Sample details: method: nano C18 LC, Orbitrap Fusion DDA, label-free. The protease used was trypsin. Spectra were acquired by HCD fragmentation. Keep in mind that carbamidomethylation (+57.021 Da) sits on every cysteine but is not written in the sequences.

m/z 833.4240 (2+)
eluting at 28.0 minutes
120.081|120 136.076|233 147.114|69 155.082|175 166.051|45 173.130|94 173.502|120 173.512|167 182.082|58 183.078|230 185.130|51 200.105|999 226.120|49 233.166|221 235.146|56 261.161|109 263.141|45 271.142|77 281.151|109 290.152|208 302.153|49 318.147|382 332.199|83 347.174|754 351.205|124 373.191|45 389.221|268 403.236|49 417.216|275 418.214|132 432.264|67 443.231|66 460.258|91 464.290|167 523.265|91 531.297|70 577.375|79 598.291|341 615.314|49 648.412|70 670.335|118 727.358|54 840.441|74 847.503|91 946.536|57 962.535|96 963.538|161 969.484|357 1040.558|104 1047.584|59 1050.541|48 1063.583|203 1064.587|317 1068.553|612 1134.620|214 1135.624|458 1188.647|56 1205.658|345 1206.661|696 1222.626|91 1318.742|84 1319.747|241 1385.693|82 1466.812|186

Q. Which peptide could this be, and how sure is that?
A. {"HGSQLFGLEVPGYVY": "high"}

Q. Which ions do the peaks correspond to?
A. 182.08 (y1) | 281.15 (y2) | 598.29 (y5) | 523.27 (b5) | 670.34 (b6) | 727.36 (b7) | 840.44 (b8) | 969.48 (b9) | 1068.55 (b10) | 1222.63 (b12) | 1385.69 (b13) | 263.14 (y2-H2O) | 1050.54 (b10-H2O) | 1040.56 (a10) | 318.15 (int. PGY) | 389.22 (int. QLF) | 417.22 (int. VPGY) | 120.08 (F immonium) | 136.08 (Y immonium)

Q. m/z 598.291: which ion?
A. At m/z 598.291: y5, corresponding to the last 5 residues (PGYVY), charge 1+.